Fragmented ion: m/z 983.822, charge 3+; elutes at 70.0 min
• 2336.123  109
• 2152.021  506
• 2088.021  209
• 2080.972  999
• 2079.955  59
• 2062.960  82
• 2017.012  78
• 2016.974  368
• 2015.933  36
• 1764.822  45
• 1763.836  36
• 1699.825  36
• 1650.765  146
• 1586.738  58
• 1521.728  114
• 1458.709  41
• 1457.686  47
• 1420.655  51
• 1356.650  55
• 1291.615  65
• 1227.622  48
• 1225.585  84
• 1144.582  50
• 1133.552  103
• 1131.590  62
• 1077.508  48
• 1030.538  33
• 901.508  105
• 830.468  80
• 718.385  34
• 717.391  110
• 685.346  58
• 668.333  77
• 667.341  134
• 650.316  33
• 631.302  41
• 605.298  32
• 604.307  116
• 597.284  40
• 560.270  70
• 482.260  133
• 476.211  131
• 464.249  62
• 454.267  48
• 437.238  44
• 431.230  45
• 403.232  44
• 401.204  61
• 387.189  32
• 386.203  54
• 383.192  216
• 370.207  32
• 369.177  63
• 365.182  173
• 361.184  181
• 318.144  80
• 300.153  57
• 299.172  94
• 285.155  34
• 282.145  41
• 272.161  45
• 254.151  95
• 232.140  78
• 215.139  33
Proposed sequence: EGITVNAIAPGYIETEM(ox)NEALLKDEGR (99%)
Elemental formula: C126H205N33O46S
Calculated monoisotopic mass: 2948.4437 Da
Explained intensity: 78%
Bonds covered: 21 of 26
Protein's organism: Sordaria macrospora
Precursor neutral mass: 2948.444 Da
Explained peaks:
int(IT)	215.139
y2	232.140
a3	272.161
b3-H2O	282.145
int(VNA)	285.155
int(NAI)	299.172
b3	300.153
int(PGY)	318.144
y3	361.184
int(NAIA)	370.207
b4-H2O	383.192
int(TVNA)	386.203
b4	401.204
int(PGYI)	431.230
y4	476.211
b5-H2O	482.260
int(PGYIE)	560.270
b6-NH3	597.284
y5	604.307
b7-H2O	667.341
b7-NH3	668.333
b7	685.346
y6	717.391
y7	830.468
y8	901.508
y9	1030.538
y10	1144.582
y22++	1225.585
y11-CH4SO	1227.622
y11	1291.615
y12	1420.655
y13	1521.728
y14	1650.765
y15	1763.836
y18-CH4SO	2016.974
y18-H2O	2062.960
y18	2080.972
y19-CH4SO	2088.021
y19	2152.021
y21	2336.123

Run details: The material is from Sordaria macrospora. Recorded for this sample: strain: R19027 (wild type); genotype: wild type; genome: PRJNA391581; material: mycelium; time: 7 days; medium: BMM liquid medium; method: trypsin digestion, pH 8. Digest: trypsin.